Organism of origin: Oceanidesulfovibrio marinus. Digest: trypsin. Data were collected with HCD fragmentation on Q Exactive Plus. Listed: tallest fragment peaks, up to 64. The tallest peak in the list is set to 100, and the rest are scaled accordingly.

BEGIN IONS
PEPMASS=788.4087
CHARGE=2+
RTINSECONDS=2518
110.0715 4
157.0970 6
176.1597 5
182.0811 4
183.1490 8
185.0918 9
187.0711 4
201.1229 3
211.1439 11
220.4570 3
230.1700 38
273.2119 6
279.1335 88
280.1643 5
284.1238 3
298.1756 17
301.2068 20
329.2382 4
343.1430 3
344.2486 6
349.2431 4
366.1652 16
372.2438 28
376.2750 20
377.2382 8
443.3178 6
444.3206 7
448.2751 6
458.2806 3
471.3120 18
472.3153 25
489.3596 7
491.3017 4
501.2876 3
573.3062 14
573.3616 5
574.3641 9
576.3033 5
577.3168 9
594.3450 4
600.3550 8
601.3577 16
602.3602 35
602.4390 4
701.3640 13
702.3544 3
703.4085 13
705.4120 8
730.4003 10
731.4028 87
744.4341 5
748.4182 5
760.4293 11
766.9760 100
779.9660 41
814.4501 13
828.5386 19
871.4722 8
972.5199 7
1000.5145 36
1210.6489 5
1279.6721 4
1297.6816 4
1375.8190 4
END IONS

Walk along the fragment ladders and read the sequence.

From precursor m/z 788.4087 and charge 2+, the neutral mass comes to 1574.803 Da.

In the y series, reading runs from the C-terminus and begins at water plus a proton (19.018):
y1 182.0811: +163.0633 = Y
y2 279.1335: +97.0524 = P
y3 366.1652: +87.0317 = S
y5 576.3033: +210.1381 = perhaps L/I + P (order unknown)
From the last y ion to the intact peptide (MH+): 999.51 = an unresolved gap

Take a proton (1.007) as the start and read the b series from the N-terminus:
b1 329.2382: +328.2309 = V with the terminal +229.16
b2 458.2806: +129.0424 = E
b3 573.3062: +115.0256 = D
b4 701.3640: +128.0578 = Q
b5 814.4501: +113.0861 = L/I
b6 871.4722: +57.0221 = G
b7 1000.5145: +129.0423 = E
b9 1210.6489: +210.1344 = perhaps L/I + P (order unknown)
b10 1297.6816: +87.0327 = S
From the last b ion up to MH+ less water: 260.12 = perhaps L/I + M(+15.99), or P + Y (order unknown)

These singly charged ions give only part of the sequence: (+229.16)-VEDQLGE[gap 210.1344]SPY. Each L may be isoleucine.

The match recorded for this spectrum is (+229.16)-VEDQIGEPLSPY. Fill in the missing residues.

210.1344 Da is PL, whose residues add up to 210.137.
Whole peptide: calculated 1574.803 Da, measured 1574.803.

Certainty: very strong, 99%
Fragment ions: 182.0811 y(1), 230.1700 tag ion, 279.1335 y(2), 280.1643 int PLS-18, 284.1238 int GEP, 298.1756 int PLS, 329.2382 b(1), 366.1652 y(3), 458.2806 b(2), 573.3062 b(3), 576.3033 y(5), 701.3640 b(4), 814.4501 b(5), 871.4722 b(6), 972.5199 a(7), 1000.5145 b(7), 1210.6489 b(9), 1279.6721 b(10)-18, 1297.6816 b(10)